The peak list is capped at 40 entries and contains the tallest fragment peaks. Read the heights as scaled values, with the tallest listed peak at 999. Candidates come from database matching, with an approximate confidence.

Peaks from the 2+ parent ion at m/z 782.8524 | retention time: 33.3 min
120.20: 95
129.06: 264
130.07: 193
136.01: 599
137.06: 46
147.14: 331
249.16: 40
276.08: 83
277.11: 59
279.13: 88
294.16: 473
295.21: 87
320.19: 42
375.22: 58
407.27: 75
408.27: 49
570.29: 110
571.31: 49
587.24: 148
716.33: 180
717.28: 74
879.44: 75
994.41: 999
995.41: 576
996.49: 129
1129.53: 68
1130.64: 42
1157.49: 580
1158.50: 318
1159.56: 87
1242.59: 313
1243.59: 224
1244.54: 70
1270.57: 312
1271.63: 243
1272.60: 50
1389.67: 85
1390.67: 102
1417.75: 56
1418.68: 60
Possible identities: no confident match
Observed mass: 1563.690 Da

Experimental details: The sample was obtained from Mus musculus. Conditions of this sample: strain: C57BL/6J; material: sciatic nerve myelin fraction (pooled nerves); extract: myelin isolated by sucrose gradient ultracentrifugation. Protein cleavage by trypsin. Fragment spectra were generated by HCD and measured on Orbitrap Fusion Lumos. Low-resolution MS/MS; allow 0.5 m/z on fragment masses.